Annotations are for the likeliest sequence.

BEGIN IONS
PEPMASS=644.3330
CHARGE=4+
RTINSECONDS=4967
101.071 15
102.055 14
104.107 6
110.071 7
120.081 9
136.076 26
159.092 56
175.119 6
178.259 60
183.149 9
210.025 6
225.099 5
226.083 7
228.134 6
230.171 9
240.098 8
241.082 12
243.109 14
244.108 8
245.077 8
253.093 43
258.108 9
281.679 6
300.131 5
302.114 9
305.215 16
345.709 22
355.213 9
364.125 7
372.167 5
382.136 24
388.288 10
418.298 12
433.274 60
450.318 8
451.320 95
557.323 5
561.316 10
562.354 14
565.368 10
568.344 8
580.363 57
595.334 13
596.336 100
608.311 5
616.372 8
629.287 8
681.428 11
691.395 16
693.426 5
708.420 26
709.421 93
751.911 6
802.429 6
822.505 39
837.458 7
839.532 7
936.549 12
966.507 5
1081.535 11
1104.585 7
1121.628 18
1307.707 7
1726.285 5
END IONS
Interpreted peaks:
ion	m/z
imm Q	101.071
imm E	102.055
imm Y	136.076
imm W	159.092
int LN	228.134
int EQ-H2O	240.098
int NQ	243.109
int GW	244.108
int DE	245.077
int EQ	258.108
y2-H2O++	281.679
int NQG	300.131
int WD	302.114
cleaved tag	305.215
y3-H2O++	345.709
int QGW	372.167
b1+	433.274
y1+	451.320
y2-H2O+	562.354
a2+	568.344
y2+	580.363
b2+	596.336
a3+	681.428
y3-NH3+	691.395
y3+	708.420
b3+	709.421
b4+	822.505
y4+	837.458
b5+	936.549
y5+	966.507
y6+	1081.535
b7+	1121.628
b8+	1307.707
Possible identities:
1. [+304.2071]-QYLLNQGWWDEEQEK[+304.2071]	confident
Modified residues: a TMTpro tag on the N-terminus and a TMTpro tag on K15
Elemental formula: C105[13C]14H174N24[15N]4O35
Theoretical neutral mass: 2573.3047 Da
Matched intensity: 70%
Bonds covered: 13 of 14
Protein: 2-oxoisovalerate dehydrogenase subunit alpha, mitochondrial (Bckdha, P50136)
Neutral mass: 2573.303 Da

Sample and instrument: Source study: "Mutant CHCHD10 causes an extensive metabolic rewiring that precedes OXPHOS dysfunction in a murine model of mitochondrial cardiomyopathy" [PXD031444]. The sample was taken from Mus musculus. Sample details: material: heart. Protease used: trypsin. Data were collected with HCD fragmentation on Orbitrap Fusion Lumos.